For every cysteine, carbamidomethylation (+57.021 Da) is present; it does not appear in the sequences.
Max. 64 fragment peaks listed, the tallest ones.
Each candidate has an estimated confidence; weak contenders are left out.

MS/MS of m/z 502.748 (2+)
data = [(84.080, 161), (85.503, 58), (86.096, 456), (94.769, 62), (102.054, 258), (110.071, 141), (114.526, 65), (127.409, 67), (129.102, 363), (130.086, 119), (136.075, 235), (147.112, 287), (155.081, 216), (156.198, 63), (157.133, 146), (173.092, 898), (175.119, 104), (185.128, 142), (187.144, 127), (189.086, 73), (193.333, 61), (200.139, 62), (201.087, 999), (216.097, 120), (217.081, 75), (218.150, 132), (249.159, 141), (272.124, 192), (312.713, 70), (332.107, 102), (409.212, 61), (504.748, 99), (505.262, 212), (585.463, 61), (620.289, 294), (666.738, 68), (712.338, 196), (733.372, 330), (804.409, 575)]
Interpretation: AEALDTDAAK
Confidence: 99%
Mods: none | Chemical formula: C41H69N11O18 | Calculated mass: 1003.4822 Da | Share of listed intensity explained: 74% | Residues whose order the peaks leave open: A1-E2, T6-A8
Peak labels:
84.080: imm(K-NH3)
86.096: imm(L/I)
102.054: imm(E)
129.102: y1-H2O
130.086: y1-NH3
147.112: y1
157.133: int(AL-CO)
173.092: a2
185.128: int(AL)
189.086: int(DT-CO)
200.139: y2-H2O
201.087: b2
217.081: int(DT)
218.150: y2
272.124: b3
332.107: int(DTD)
505.262: y5
620.289: y6
733.372: y7
804.409: y8

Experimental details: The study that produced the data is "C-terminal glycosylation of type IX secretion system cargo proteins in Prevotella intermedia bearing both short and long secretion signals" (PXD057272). Taxonomy: Prevotella intermedia ATCC 25611 = DSM 20706. Recorded for this sample: strain: ATCC 25611; medium: brain-heart infusion and tryptic soy broth with hemin, vitamin K and cysteine; time: 24 h growth. For digestion, trypsin was used. Spectra from Orbitrap Fusion Lumos.